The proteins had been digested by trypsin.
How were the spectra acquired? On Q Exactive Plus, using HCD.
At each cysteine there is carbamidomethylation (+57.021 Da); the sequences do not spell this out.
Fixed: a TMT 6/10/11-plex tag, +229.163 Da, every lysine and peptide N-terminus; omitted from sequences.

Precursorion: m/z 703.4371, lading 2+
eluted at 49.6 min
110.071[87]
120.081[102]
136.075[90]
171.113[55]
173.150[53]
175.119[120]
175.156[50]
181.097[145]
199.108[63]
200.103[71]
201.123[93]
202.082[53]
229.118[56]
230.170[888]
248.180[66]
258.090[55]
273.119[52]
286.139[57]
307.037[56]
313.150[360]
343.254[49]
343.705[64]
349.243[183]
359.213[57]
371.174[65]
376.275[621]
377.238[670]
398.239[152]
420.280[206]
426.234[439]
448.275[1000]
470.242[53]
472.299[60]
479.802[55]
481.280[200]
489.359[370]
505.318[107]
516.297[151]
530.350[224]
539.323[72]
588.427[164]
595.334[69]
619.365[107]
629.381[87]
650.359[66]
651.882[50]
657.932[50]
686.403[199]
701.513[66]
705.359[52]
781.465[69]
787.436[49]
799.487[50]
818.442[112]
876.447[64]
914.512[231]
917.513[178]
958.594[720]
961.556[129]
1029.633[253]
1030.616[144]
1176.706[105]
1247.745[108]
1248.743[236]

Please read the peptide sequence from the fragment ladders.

The precursor has m/z 703.4371 and charge 2+, which gives a neutral mass of 1404.860 Da.

The y series goes from the C-terminus, and its starting value is water plus a proton (19.018):
y1 376.275: +357.257 = K(+229.16)
y2 489.359: +113.084 = L/I
y3 588.427: +99.068 = V
y4 701.513: +113.086 = L/I
y6 958.594: +257.081 = a gap, perhaps C(+57.02) + P
y7 1029.633: +71.039 = A
From the last y ion up to MH+: 376.23 = F with the terminal +229.16

Stepping through the b ions from the N-terminus, beginning from a proton (1.007):
b1 377.238: +376.231 = F with the terminal +229.16
b2 448.275: +71.037 = A
b4 705.359: +257.084 = a gap, perhaps C(+57.02) + P, or E + Q
b5 818.442: +113.083 = L/I
b6 917.513: +99.071 = V
Subtracting water and the last b ion from MH+: 470.34 = a gap, perhaps K(+229.16) + L/I

What the steps support is FA[257.084 Da]LVLK; they leave the rest open. Read L as L or I.

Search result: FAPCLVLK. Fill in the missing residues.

257.084 Da is PC[Carbamidomethyl], whose residues add up to 257.083.
Whole peptide: calculated 1404.857 Da, measured 1404.860.

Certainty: 99%
Fragment annotation: 376.28 is y1 | 489.36 is y2 | 588.43 is y3 | 701.51 is y4 | 958.59 is y6 | 479.80 is y6^2 | 1029.63 is y7 | 377.24 is b1 | 448.28 is b2 | 705.36 is b4 | 818.44 is b5 | 917.51 is b6 | 349.24 is a1 | 420.28 is a2 | 258.09 is PC internal | 371.17 is PCL internal | 470.24 is PCLV internal | 120.08 is Imm-F | 230.17 is cleaved tag